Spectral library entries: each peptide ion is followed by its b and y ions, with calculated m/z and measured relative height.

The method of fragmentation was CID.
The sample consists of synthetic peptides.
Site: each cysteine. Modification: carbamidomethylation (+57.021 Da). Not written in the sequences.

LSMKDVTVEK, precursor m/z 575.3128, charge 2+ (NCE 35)
201.123	92 b2
276.155	170 y2
288.147	13 b5++
288.174	13 y5++
332.164	15 b3
375.224	113 y3
388.205	23 b7++
409.735	57 y7++
437.739	32 b8++
460.259	244 b4
475.255	679 y8++
476.271	191 y4
502.260	55 b9++
518.771	999 y9++
674.354	123 b6
690.367	655 y6
775.402	107 b7
818.462	387 y7
874.470	228 b8
949.502	223 y8
1003.513	351 b9
1036.534	51 y9

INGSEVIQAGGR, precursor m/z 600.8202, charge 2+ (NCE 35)
175.119	26 y1
228.134	182 b2
232.140	65 y2
285.156	65 b3
289.162	357 y3
360.199	621 y4
372.188	65 b4
415.230	9 y8++
487.257	165 y10++
488.258	999 y5
501.230	181 b5
544.278	232 y11++
700.410	820 y7
713.383	254 b7
829.453	402 y8
841.441	284 b8
912.479	239 b9
916.485	186 y9
969.500	67 b10
973.506	867 y10
1026.521	33 b11
1087.549	74 y11

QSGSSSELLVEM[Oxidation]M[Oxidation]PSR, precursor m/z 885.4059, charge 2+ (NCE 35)
262.151	1 y2
273.119	1 b3
359.204	130 y3
360.151	16 b4
447.183	8 b5
497.738	2 y8++
506.239	125 y4
534.215	6 b6
554.280	3 y9++
618.802	3 y10++
653.275	248 y5
662.318	6 y11++
663.258	26 b7
749.350	4 y13++
776.342	53 b8
777.861	37 y14++
782.317	999 y6
821.377	26 y15++
881.386	1 y7
889.426	11 b9
988.495	188 b10
994.470	398 y8
1107.554	221 y9
1117.537	73 b11
1236.596	74 y10
1264.573	54 b12
1323.628	73 y11
1410.660	36 y12
1411.608	90 b13
1497.692	15 y13
1508.661	4 b14
1554.714	23 y14
1595.693	25 b15
1641.746	2 y15

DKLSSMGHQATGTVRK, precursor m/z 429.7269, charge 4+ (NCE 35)
147.113	71 y1
152.111	4 y2++
168.448	7 y4+++
179.110	11 b3++
187.455	56 y5+++
221.138	5 y6+++
244.129	171 b2
252.169	41 y4++
266.142	43 b5++
280.679	46 y5++
286.138	26 b8+++
287.503	21 y8+++
303.214	55 y2
331.203	70 y6++
331.663	70 b6++
333.189	129 y9+++
352.197	129 y10+++
352.503	129 b10+++
357.213	203 b3
360.173	53 b7++
366.722	91 y7++
395.877	101 y11+++
402.282	113 y3
405.193	165 b12+++
424.887	6 y12+++
438.875	10 b13+++
444.245	98 b4
453.898	492 y13+++
491.593	999 y14+++
492.732	249 b9++
503.330	125 y4
523.932	317 b15+++
527.791	577 y10++
528.251	577 b10++
531.277	249 b5
534.291	191 y15+++
560.352	205 y5
578.774	58 b11++
593.311	387 y11++
607.285	119 b12++
636.828	432 y12++
661.399	36 y6
662.318	36 b6
680.344	242 y13++
719.339	46 b7
732.436	23 y7
785.394	10 b15++
856.398	3 b8
860.495	17 y8
997.554	3 y9
1054.575	1 y10

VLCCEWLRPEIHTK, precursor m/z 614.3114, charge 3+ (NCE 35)
213.160	47 b2
248.160	3 y2
314.177	1 y5++
362.703	6 y6++
373.190	33 b3
385.219	8 y3
440.754	43 y7++
497.296	25 y8++
498.303	17 y4
533.221	6 b4
559.268	58 b8++
590.335	44 y9++
607.794	2 b9++
627.346	1 y5
654.857	23 y10++
662.264	8 b5
672.315	7 b10++
724.399	56 y6
734.872	166 y11++
797.387	21 b12++
814.887	999 y12++
847.911	32 b13++
848.343	32 b6
871.429	150 y13++
880.500	1 y7
961.427	14 b7
993.584	1 y8
1117.528	3 b8
1179.663	1 y9
1308.706	1 y10
1343.624	1 b10
1456.708	1 b11

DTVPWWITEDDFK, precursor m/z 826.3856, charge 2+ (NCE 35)
294.181	17 y2
316.150	13 b3
409.208	9 y3
413.203	5 b4
434.208	1 y7++
524.235	17 y4
527.248	1 y8++
599.282	13 b5
653.278	19 y5
668.814	999 y10++
718.348	102 y11++
754.325	84 y6
768.872	7 y12++
785.362	36 b6
867.409	68 y7
898.446	32 b7
999.493	7 b8
1053.489	72 y8
1128.536	7 b9
1239.568	15 y9
1243.563	5 b10
1336.621	393 y10
1358.590	6 b11
1435.689	5 y11
1505.658	5 b12

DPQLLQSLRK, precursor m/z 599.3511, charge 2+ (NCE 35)
213.087	2 b2
303.214	9 y2
341.146	21 b3
372.740	1 y6++
416.298	7 y3
429.282	2 y7++
454.230	37 b4
493.311	30 y8++
503.330	44 y4
526.298	9 b9++
541.838	999 y9++
567.314	32 b5
631.389	64 y5
695.372	12 b6
744.473	93 y6
782.404	4 b7
857.557	65 y7
895.488	3 b8
985.615	10 y8
1051.589	12 b9
1082.668	1 y9

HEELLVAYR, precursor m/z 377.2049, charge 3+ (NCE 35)
134.058	1 b2++
175.119	66 y1
205.113	49 y3++
254.648	335 y4++
255.121	335 b4++
311.663	224 b5++
338.182	177 y2
361.198	593 b6++
367.732	236 y6++
396.151	27 b3
396.716	168 b7++
409.219	441 y3
432.253	9 y7++
478.248	53 b8++
496.774	117 y8++
508.288	378 y4
509.235	999 b4
621.372	27 y5
622.320	440 b5
721.388	55 b6
734.456	1 y6
792.425	3 b7

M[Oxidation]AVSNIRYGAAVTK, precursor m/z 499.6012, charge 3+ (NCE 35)
147.113	2 y1
174.118	5 y3++
209.637	2 y4++
219.080	114 b2
245.155	2 y5++
248.160	13 y2
273.666	3 y6++
318.148	128 b3
347.229	8 y3
355.198	5 y7++
394.708	10 b7++
405.180	5 b4
418.266	14 y4
433.248	56 y8++
476.239	6 b8++
489.790	57 y9++
504.750	1 b9++
519.223	3 b5
540.269	5 b10++
546.812	64 y10++
575.787	18 b11++
590.328	573 y11++
632.307	7 b6
639.862	999 y12++
675.380	249 y13++
675.845	249 b13++
709.388	31 y7
788.408	1 b7
865.489	1 y8
951.472	1 b8
1079.530	1 b10
1150.567	2 b11